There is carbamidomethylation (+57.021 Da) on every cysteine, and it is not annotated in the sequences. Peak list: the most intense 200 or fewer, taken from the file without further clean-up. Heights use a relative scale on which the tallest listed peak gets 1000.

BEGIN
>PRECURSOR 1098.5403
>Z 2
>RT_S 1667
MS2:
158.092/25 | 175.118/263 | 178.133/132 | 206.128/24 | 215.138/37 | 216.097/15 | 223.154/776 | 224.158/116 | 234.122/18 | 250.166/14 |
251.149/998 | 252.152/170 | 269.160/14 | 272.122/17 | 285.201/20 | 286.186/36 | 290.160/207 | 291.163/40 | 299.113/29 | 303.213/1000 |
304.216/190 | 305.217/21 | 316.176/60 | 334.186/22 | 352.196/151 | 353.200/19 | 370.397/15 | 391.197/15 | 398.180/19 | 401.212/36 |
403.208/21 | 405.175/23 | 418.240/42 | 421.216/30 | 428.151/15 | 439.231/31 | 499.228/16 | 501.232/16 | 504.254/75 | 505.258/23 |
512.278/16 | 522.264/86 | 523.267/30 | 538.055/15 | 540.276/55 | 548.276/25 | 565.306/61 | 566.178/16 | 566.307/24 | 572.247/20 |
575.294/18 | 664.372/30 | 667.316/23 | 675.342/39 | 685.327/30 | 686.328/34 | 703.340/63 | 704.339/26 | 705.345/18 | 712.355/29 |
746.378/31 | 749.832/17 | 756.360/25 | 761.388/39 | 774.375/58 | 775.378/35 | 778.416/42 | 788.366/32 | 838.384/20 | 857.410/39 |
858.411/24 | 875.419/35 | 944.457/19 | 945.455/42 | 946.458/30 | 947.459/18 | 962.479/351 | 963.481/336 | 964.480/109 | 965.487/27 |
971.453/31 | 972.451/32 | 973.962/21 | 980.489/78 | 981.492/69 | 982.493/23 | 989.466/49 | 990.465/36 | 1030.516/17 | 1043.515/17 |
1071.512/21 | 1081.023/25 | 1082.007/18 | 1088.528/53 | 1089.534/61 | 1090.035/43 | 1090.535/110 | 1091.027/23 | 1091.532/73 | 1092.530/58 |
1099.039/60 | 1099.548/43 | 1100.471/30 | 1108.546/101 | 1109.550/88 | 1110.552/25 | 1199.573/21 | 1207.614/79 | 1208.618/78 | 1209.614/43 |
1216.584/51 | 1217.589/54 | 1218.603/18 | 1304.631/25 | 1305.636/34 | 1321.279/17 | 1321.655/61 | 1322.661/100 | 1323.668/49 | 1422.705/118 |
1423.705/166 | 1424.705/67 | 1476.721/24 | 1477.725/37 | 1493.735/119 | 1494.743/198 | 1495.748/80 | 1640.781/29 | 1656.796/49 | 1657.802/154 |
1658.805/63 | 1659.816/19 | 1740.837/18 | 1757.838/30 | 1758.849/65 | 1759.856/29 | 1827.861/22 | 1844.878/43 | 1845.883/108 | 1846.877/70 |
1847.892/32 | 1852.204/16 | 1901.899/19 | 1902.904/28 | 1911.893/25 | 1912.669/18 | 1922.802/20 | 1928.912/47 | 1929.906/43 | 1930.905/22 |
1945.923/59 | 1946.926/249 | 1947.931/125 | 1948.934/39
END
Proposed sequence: HLTSTYATNVQW(ox)NVFDKR - high
Mods: oxidation on W12
Chemical formula: C98H146N28O30
Calculated monoisotopic mass: 2195.0760 Da
Explained intensity: 76%
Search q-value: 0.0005
Order not fixed by the main ion series: H1-L2
Interpreted peaks: 175.118 [y1], 303.213 [y2], 418.240 [y3], 565.306 [y4], 664.372 [y5], 778.416 [y6], 980.489 [y7], 1108.546 [y8], 1207.614 [y9], 1321.655 [y10], 1422.705 [y11], 1493.735 [y12], 1656.796 [y13], 1757.838 [y14], 1844.878 [y15], 1945.923 [y16], 251.149 [b2], 352.196 [b3], 439.231 [b4], 540.276 [b5], 703.340 [b6], 774.375 [b7], 875.419 [b8], 989.466 [b9], 1088.528 [b10], 1216.584 [b11], 158.092 [y1-NH3], 285.201 [y2-H2O], 286.186 [y2-NH3], 401.212 [y3-NH3], 548.276 [y4-NH3], 761.388 [y6-NH3], 962.479 [y7-H2O], 1090.535 [y8-H2O], 1304.631 [y10-NH3], 1476.721 [y12-NH3], 1740.837 [y14-NH3], 1827.861 [y15-NH3], 1928.912 [y16-NH3], 334.186 [b3-H2O], 421.216 [b4-H2O], 522.264 [b5-H2O], 685.327 [b6-H2O], 756.360 [b7-H2O], 857.410 [b8-H2O], 971.453 [b9-H2O], 1071.512 [b10-NH3], 1199.573 [b11-NH3], 223.154 [a2], 512.278 [a5], 675.342 [a6], 746.378 [a7], 1089.534 [prec-H2O^2], 215.138 [internal-LT], 216.097 [internal-TN], 391.197 [internal-FDK], 224.158 [a2 isotope], 252.152 [b2 isotope], 304.216 [y2 isotope], 305.217 [y2 2nd isotope], 353.200 [b3 isotope], 523.267 [b5-H2O isotope], 566.307 [y4 isotope], 704.339 [b6 isotope], 705.345 [b6 2nd isotope], 775.378 [b7 isotope], 858.411 [b8-H2O isotope], 963.481 [y7-H2O isotope], 964.480 [y7-H2O 2nd isotope], 965.487 [y7-H2O 3rd isotope], 972.451 [b9-H2O isotope], 981.492 [y7 isotope], 982.493 [y7 2nd isotope], 990.465 [b9 isotope], 1090.035 [prec-H2O^2 isotope], 1091.532 [y8-H2O isotope], 1092.530 [y8-H2O 2nd isotope], 1109.550 [y8 isotope], 1110.552 [y8 2nd isotope], 1208.618 [y9 isotope], 1209.614 [y9 2nd isotope], 1217.589 [b11 isotope], 1218.603 [b11 2nd isotope], 1305.636 [y10-NH3 isotope], 1423.705 [y11 isotope], 1424.705 [y11 2nd isotope], 1477.725 [y12-NH3 isotope], 1494.743 [y12 isotope], 1495.748 [y12 2nd isotope], 1929.906 [y16-NH3 isotope], 1930.905 [y16-NH3 2nd isotope]

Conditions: This one is from Flavobacterium johnsoniae UW101. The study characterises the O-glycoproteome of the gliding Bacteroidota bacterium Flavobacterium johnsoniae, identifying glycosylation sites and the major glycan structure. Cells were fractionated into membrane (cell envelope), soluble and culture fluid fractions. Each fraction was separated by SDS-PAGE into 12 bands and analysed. Conditions of this sample: strain: UW101; material: soluble fraction; extract: SDS-PAGE gel bands, trypsin digest. For digestion, trypsin was used. Data were collected on Orbitrap Fusion Lumos.